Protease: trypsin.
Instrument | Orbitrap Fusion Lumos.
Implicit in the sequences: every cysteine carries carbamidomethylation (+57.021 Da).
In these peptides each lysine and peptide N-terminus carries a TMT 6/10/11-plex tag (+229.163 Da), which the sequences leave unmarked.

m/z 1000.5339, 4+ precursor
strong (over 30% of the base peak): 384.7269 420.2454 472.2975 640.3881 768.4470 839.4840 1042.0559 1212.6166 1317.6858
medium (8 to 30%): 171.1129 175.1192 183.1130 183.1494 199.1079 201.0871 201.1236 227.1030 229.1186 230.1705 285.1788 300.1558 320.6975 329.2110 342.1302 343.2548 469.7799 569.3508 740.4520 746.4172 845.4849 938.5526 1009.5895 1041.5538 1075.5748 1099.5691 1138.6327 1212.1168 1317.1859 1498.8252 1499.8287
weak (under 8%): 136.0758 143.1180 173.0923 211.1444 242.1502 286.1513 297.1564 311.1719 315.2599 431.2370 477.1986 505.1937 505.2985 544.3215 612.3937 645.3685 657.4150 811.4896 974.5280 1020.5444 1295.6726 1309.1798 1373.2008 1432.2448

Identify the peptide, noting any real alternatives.
IEPAQAVAEVEPLPEDYYTRPVNLTEVTTLQQR
Confidence in the match: very high

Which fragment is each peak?
175.1192,y1
431.2370,y3
544.3215,y4
645.3685,y5
746.4172,y6
845.4849,y7
974.5280,y8
1075.5748,y9
1498.8252,y13
1041.5538,y17^2
1212.1168,y20^2
1317.1859,y22^2
343.2548,b1
472.2975,b2
569.3508,b3
640.3881,b4
768.4470,b5
839.4840,b6
938.5526,b7
1009.5895,b8
1138.6327,b9
286.1513,y2-NH3
1373.2008,y23-NH3^2
315.2599,a1
612.3937,a4
740.4520,a5
811.4896,a6
143.1180,int AV-CO
171.1129,int AV
173.0923,int AE-CO
183.1130,int VT-H2O
183.1494,int PL-CO
199.1079,int EP-CO
201.0871,int AE
201.1236,int VT
211.1444,int PL
227.1030,int EP
229.1186,int EV
242.1502,int LQ
297.1564,int PAQ
300.1558,int VAE
311.1719,int PVN
342.1302,int PED
505.1937,int PEDY
136.0758,immonium Y
230.1705,cleaved tag
1042.0559,y17^2 M+1
1499.8287,y13 M+1